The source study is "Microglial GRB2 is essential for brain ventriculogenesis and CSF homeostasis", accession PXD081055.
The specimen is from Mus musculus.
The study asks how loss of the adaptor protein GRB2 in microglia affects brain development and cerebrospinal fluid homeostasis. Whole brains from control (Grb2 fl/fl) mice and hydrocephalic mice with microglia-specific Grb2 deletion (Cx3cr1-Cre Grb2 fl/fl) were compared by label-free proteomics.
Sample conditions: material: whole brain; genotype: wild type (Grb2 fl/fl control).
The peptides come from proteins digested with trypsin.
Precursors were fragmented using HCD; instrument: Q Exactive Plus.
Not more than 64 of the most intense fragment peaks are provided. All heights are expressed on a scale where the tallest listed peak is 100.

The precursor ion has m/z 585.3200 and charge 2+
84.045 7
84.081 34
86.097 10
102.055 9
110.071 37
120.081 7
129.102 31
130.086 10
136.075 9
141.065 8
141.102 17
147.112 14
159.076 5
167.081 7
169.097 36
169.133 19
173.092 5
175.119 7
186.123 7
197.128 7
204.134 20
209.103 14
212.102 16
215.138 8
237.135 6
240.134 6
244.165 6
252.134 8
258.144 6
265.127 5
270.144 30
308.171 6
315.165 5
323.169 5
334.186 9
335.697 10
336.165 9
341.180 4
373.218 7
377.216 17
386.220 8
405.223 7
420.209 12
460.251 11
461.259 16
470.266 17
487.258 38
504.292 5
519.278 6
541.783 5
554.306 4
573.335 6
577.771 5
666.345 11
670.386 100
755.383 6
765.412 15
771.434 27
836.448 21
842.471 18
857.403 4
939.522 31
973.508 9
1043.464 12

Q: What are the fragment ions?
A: 147.112 is y1 +K, 204.134 is y2 +G, 420.209 is y4 +SE, 519.278 is y5 +V, 666.345 is y6 +F, 765.412 is y7 +V, 836.448 is y8 +A, 973.508 is y9 +H, 487.258 is y9^2, 197.128 is b2 +PV, 334.186 is b3 +H, 405.223 is b4 +A, 504.292 is b5 +V, 129.102 is y1-H2O, 130.086 is y1-NH3, 186.123 is y2-H2O, 315.165 is y3-H2O, 169.133 is a2, 308.171 is internal VHA, 84.045 is Imm-E-H2O, 84.081 is Imm-K-NH3, 102.055 is Imm-E, 110.071 is Imm-H, 120.081 is Imm-F

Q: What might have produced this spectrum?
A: PVHAVFVSEGK
Chance of being right: 99%

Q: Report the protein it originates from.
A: Coronin-1A (Coro1a, O89053), residues 223 to 233.